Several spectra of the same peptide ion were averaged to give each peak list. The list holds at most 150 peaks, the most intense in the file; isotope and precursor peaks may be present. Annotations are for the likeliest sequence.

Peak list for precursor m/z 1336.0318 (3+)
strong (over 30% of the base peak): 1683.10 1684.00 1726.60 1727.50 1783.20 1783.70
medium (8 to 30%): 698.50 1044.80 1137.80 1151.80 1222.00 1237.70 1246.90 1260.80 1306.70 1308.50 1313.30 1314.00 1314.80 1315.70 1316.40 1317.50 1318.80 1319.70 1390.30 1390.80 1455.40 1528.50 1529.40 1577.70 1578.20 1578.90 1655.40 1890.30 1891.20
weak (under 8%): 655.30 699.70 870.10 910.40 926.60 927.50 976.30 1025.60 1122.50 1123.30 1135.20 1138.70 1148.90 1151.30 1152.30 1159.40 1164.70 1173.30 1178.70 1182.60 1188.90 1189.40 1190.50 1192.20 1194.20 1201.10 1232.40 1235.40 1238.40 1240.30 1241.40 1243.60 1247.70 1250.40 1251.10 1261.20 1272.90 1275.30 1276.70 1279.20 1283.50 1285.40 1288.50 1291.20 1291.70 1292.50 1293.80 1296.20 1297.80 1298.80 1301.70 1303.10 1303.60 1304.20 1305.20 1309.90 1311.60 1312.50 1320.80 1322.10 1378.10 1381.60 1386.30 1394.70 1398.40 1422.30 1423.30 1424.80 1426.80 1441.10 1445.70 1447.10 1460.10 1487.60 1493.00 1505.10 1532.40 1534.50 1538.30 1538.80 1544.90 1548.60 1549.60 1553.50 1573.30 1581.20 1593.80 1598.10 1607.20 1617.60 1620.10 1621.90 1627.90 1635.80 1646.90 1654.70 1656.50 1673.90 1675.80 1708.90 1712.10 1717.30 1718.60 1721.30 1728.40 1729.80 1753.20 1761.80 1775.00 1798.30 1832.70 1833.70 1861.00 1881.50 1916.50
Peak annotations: y6+ = 698.50, y18++ = 1044.80, y20++ +GE = 1137.80, y22++ +SL = 1237.70, y25++ +AAY = 1390.30, y27++ +FE = 1528.50, y28++ +V = 1578.20, y30++ +PI = 1683.10, y31++ +S = 1726.60, y32++ +I = 1783.20, y33+++ +V = 1222.00, y34++ +D = 1890.30
Possible peptides:
#1 VQDVISPIVFEAAYSLGEHVIGEEDRELPDLTPVLR (confidence 99%)
Mods: none
Molecular formula: C180H285N45O58
Intensity explained: 31%
Cleavages seen: 12 of 35
Residues the ladder does not order: V1-Q2, P7-I8, F10-E11, A12-Y14, S15-L16, G17-E18, H19-D30, L31-R36

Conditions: The sample under study is from Rattus norvegicus. Ion dissociation was performed by CID. Expect fragment mass errors of up to 0.5 m/z.